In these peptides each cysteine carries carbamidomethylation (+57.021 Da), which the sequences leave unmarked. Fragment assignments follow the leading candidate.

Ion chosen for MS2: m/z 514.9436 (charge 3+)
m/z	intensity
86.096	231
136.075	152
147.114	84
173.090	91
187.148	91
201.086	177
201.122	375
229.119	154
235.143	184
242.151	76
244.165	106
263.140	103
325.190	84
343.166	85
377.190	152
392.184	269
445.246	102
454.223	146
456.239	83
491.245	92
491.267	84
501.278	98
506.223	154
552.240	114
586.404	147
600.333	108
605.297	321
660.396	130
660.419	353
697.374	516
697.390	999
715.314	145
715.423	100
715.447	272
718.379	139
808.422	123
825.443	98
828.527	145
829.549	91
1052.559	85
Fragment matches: immonium L/I = 86.096, immonium Y = 136.075, y1 = 147.114, a2 = 201.122, b2 = 229.119, int YV-28 = 235.143, int IQ = 242.151, y2 = 244.165, int YV = 263.140, int QPV = 325.190, b3 = 392.184, b4 = 491.245, y5 = 600.333, b5 = 605.297, y6 = 697.390, b6 = 718.379, y7-17 = 808.422, y7 = 825.443, y9 = 1052.559
Suggested sequence: DLYVNIQPVQEPK
Posterior probability: 99%
Monoisotopic mass: 1541.8090 Da
Error: +0.0 ppm
Explained intensity: 54%
Bonds covered: 9 of 12
Observed mass: 1541.809 Da
Order not fixed by the main ion series: D1-L2, V9-E11

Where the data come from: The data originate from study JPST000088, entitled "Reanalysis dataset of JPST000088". The specimen is from Homo sapiens. Digestion enzyme: trypsin. Measurements were performed with TripleTOF 5600 as the instrument.